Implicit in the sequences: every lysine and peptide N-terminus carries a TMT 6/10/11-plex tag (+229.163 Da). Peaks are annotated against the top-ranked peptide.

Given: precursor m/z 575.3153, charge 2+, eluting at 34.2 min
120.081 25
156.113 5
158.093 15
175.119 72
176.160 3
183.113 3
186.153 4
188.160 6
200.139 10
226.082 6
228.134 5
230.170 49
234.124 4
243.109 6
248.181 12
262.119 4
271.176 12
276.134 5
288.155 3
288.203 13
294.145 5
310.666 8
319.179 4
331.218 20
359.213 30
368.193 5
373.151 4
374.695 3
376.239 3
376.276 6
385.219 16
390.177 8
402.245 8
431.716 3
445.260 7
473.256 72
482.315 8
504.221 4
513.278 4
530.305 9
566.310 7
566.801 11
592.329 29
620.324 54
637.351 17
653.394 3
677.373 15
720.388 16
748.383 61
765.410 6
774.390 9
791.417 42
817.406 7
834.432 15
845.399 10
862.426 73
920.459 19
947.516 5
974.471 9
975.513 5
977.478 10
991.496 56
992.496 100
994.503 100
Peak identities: 120.081 [imm(F)], 158.093 [y1-NH3+], 175.119 [y1+], 200.139 [internal NI-CO], 228.134 [internal NI], 230.170 [cleaved tag], 234.124 [internal NF-CO], 243.109 [internal QN], 262.119 [internal NF], 271.176 [y2-NH3+], 276.134 [internal FQ], 288.203 [y2+], 331.218 [a1+], 359.213 [b1+], 385.219 [y3-NH3+], 390.177 [internal NFQ], 402.245 [y3+], 445.260 [a2+], 473.256 [b2+], 504.221 [internal NFQN], 513.278 [y4-NH3+], 530.305 [y4+], 566.310 [parent-H2O++], 566.801 [parent-NH3++], 592.329 [a3+], 620.324 [b3+], 677.373 [y5+], 720.388 [a4+], 748.383 [b4+], 774.390 [y6-NH3+], 791.417 [y6+], 834.432 [a5+], 845.399 [b5-NH3+], 862.426 [b5+], 947.516 [a6+], 975.513 [b6+]
Best candidate: ENFQNIR (99%)
PTMs: only the fixed ones | Molecular formula: C47[13C]4H81N14[15N]O15 | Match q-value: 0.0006 | Measured neutral mass: 1148.616 Da | Order not fixed by the main ion series: none

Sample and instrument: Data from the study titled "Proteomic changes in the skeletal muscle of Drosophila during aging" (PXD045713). The sample material stems from Drosophila melanogaster. Sample conditions: run type: fraction series; strain: w1118; material: thorax (skeletal muscle), male; mixed conditions: age 1 week and 8 weeks; fraction: 9. The proteins had been digested by trypsin. Data were collected with HCD fragmentation on Orbitrap Fusion.